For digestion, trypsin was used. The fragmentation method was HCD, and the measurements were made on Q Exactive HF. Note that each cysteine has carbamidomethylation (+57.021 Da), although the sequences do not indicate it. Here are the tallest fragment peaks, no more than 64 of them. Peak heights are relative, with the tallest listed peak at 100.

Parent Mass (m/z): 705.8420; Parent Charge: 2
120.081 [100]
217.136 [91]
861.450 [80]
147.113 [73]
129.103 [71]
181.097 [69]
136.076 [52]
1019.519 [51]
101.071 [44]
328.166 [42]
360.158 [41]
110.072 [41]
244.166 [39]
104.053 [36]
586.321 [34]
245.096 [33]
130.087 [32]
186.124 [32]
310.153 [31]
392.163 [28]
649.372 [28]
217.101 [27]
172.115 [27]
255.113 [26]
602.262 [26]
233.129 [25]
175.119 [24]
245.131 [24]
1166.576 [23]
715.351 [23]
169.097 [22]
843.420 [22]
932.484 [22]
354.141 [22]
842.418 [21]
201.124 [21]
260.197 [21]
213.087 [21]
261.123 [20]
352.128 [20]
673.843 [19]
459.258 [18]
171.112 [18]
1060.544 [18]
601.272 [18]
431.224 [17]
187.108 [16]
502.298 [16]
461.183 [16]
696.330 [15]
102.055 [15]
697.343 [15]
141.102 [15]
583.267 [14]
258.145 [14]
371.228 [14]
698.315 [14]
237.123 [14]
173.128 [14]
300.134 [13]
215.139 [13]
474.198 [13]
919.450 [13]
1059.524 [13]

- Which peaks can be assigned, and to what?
  120.081: imm F | 861.450: y_7 | 147.113: y_1 | 129.103: y_1-H2O | 181.097: b_2-CH4SO | 1019.519: y_9 | 101.071: imm Q | 328.166: b_3-CH4SO | 360.158: internal PDF | 104.053: imm M | 245.096: b_2 | 130.087: y_1-NH3 | 392.163: b_3 | 649.372: y_5 | 217.101: a_2 | 1166.576: y_10 | 932.484: y_8 | 260.197: y_2 | 673.843: precursor-CH4SO^2+ | 431.224: y_7^2+ | 502.298: y_4 | 461.183: b_4-H2O | 371.228: y_3-NH3 | 698.315: b_7-CH4SO | 474.198: internal PDFN

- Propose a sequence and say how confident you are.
  M(ox)PFSAPDFNQLK
How sure: 99%

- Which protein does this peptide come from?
  Late endosomal/lysosomal adaptor and MAPK and MTOR activator 1 (CELE_Y45G5AL.1, Q8WTM0, Caenorhabditis elegans), residues 201 to 212.

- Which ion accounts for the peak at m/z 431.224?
  That's y_7^2+ at m/z 431.224, in other words the last 7 residues (PDFNQLK), charge 2+.

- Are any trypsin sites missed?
  None were missed.